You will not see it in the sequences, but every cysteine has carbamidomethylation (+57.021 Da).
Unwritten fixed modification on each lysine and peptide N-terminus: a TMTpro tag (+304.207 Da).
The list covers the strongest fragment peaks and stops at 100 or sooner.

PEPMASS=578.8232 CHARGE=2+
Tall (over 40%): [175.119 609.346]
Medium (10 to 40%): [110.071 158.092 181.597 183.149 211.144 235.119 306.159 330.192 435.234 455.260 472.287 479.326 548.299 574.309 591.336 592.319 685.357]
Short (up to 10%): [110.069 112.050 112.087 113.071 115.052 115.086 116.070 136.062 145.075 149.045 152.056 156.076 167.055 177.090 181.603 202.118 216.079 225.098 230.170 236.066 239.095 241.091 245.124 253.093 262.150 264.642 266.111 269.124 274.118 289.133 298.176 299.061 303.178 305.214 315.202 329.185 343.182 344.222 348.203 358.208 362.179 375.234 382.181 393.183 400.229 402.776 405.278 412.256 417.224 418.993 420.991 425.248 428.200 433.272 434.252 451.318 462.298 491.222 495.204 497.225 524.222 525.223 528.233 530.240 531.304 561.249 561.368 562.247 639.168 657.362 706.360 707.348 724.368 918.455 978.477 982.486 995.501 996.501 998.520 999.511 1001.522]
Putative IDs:
1. QDHPISR [near certain, 99%]
Chemical formula: C43[13C]7H82N14[15N]2O15
Calculated mass: 1155.6321 Da
Bond coverage: 6 of 6
Neutral mass: 1155.632 Da
Residues whose order the peaks leave open: none
Ions assigned: 175.12 y1; 262.15 y2; 375.23 y3; 472.29 y4; 609.35 y5; 724.37 y6; 433.27 b1; 548.30 b2; 685.36 b3; 158.09 y1-NH3; 245.12 y2-NH3; 358.21 y3-NH3; 455.26 y4-NH3; 591.34 y5-H2O; 592.32 y5-NH3; 706.36 y6-H2O; 707.35 y6-NH3; 405.28 a1; 657.36 a3; 183.15 int(PI-CO); 211.14 int(PI); 225.10 int(DH-CO); 235.12 int(HP); 253.09 int(DH); 298.18 int(PIS); 348.20 int(HPI); 435.23 int(HPIS); 110.07 imm. H; 112.09 imm. R-NH3; 305.21 cleaved tag

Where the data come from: The material is from Mus musculus. Digestion: trypsin. The peptide ions were fragmented by HCD; the mass spectrometer was Orbitrap Eclipse.